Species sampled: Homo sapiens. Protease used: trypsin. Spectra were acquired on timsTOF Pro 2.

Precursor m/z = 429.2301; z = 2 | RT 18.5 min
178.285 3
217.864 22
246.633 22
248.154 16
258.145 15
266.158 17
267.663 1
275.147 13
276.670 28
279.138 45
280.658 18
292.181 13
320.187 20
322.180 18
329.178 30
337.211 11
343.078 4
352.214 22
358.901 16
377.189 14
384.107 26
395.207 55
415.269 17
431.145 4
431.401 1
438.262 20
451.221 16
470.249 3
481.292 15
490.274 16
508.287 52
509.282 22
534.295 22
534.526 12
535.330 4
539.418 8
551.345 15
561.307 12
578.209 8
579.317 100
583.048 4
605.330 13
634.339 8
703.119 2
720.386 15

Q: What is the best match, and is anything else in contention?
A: HKELAPY
Probability: 0.95

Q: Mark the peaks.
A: 248.15 is b2-H2O, 258.15 is internal-KE, 266.16 is b2, 279.14 is y2, 377.19 is b3-H2O, 395.21 is b3, 490.27 is b4-H2O, 508.29 is b4, 561.31 is b5-H2O, 579.32 is b5, 720.39 is y6